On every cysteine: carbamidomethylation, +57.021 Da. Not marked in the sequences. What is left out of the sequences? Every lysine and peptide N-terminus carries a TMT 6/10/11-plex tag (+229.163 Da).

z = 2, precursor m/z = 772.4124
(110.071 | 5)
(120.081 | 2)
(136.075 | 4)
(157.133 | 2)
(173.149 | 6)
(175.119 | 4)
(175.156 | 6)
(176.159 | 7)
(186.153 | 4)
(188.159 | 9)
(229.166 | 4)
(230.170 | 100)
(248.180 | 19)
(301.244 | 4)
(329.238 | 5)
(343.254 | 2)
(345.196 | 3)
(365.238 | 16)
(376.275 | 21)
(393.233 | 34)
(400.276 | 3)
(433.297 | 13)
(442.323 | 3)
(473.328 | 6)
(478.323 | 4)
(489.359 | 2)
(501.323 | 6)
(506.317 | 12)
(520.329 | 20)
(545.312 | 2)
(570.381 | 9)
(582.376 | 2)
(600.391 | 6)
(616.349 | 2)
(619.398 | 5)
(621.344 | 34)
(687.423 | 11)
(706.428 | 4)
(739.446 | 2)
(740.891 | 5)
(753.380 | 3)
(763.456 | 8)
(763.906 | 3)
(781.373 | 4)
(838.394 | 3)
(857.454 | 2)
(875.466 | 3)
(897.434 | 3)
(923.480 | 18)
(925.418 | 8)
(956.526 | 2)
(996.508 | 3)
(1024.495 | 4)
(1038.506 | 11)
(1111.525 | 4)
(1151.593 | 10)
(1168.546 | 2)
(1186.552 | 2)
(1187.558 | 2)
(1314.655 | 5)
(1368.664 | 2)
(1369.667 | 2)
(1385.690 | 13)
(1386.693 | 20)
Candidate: YIDCGSVSGK
How sure: 99%
Molecular formula: C61[13C]8H112N14[15N]2O21S; Explained intensity: 62%; Backbone bonds with an ion: 9 of 9; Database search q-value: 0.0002; Source protein: NPC intracellular cholesterol transporter 2 (NPC2, I3KWC0); Residues: 23-32; Residues whose order the peaks leave open: none
Labelled peaks: imm Y (136.075) | tag ion (230.170) | a1 (365.238) | y1 (376.275) | b1 (393.233) | y2 (433.297) | a2 (478.323) | b2 (506.317) | y3 (520.329) | y4 (619.398) | b3 (621.344) | y5 (706.428) | a4 (753.380) | y6 (763.456) | parent-NH3++ (763.906) | b4 (781.373) | b5 (838.394) | y7 (923.480) | b7 (1024.495) | y8 (1038.506) | b8 (1111.525) | y9 (1151.593) | b9 (1168.546)

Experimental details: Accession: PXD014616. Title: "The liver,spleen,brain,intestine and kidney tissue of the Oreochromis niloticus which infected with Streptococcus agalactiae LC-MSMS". The sample was prepared from Oreochromis niloticus niloticus. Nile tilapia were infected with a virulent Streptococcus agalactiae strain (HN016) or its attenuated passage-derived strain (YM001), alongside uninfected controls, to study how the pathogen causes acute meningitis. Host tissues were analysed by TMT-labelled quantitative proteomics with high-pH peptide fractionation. Conditions of this sample: fraction: 10. The digestion used trypsin. These are HCD spectra acquired on Q Exactive.